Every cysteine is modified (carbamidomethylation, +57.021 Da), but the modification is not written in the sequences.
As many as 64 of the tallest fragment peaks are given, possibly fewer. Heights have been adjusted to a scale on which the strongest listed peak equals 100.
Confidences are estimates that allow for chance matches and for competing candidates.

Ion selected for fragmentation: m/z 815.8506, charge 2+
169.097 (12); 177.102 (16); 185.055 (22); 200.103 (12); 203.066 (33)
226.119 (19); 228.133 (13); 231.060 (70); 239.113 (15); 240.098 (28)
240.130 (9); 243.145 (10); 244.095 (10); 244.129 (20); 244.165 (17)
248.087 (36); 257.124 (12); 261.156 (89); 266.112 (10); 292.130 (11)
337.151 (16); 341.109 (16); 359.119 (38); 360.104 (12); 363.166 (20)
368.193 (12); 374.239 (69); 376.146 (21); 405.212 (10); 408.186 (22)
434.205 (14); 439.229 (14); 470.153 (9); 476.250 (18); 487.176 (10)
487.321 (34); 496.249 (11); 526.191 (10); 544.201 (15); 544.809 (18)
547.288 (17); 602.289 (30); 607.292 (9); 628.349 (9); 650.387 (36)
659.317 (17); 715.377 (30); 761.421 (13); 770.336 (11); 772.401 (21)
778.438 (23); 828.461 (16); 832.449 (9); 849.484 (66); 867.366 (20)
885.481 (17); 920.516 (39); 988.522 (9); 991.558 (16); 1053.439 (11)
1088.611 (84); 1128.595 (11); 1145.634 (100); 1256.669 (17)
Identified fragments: 177.102 is a2 | 244.165 is y2 | 363.166 is b4 | 867.366 is y7 | 1053.439 is y8
Rank 1: GFGTTNWGEYCNPK - 90%
PTMs: only the fixed ones; Chemical formula: C72H99N19O23S; Monoisotopic mass: 1629.6882 Da; Mass error: -0.9 ppm; Share of listed intensity explained: 6%; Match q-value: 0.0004; Protein match: Periplasmic dipeptide transport protein (ABC-type dipeptide transport system, periplasmic component) (dppA, Q1LIJ6); Protein positions: 451-464; Species: Cupriavidus metallidurans; Order not shown by the fragments: G1-T4, T5-N6, G8-N12, P13-K14

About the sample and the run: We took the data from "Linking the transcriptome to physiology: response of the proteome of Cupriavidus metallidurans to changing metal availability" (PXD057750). The specimen is from Cupriavidus metallidurans CH34. The sample: medium: Tris-buffered mineral salt medium with sodium gluconate. The digest was prepared with trypsin. Instrument and fragmentation method: Orbitrap Exploris 480, HCD.